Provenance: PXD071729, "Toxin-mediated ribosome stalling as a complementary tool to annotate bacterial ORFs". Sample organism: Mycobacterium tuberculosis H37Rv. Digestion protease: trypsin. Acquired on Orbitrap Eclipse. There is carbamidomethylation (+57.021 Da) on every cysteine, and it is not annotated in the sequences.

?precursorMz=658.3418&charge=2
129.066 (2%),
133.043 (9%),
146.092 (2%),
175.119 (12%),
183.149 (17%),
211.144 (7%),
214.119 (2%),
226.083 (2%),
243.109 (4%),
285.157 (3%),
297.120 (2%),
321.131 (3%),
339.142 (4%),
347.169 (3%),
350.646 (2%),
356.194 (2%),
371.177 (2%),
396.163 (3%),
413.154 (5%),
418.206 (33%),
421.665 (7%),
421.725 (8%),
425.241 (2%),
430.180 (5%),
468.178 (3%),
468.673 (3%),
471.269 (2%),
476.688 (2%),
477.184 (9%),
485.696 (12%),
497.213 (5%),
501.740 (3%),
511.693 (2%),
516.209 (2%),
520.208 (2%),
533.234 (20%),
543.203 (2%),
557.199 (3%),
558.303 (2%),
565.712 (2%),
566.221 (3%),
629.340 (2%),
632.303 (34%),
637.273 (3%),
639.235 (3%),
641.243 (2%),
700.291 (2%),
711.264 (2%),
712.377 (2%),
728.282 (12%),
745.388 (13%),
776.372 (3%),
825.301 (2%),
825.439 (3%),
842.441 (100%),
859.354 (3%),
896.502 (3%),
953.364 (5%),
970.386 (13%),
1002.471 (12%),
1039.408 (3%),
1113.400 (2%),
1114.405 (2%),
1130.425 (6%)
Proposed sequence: AAAAAAIM[Oxidation]ASPAQR - 90%
Molecular formula: C54H94N18O18S | Protein match: Multidrug efflux system permease protein Rv1217c (Rv1217c, O05318) | Precursor neutral mass: 1314.669 Da | Residues whose order the peaks leave open: A6-I7, P11-Q13
Peaks accounted for: 175.119: y1, 214.119: b3, 285.157: b4, 356.194: b5, 471.269: y4, 558.303: y5, 629.340: y6, 712.377: y7-CH4SO, 776.372: y7, 896.502: y9-CH4SO
Likely also present: SNHGTCANQCPIVDAGDR (3+), giving 339.142: b3, 347.169: y3, 396.163: b4, 418.206: y4, 497.213: b5, 533.234: y5, 632.303: y6, 728.282: b7, 745.388: y7, 842.441: y8, 970.386: b9, 1002.471: y9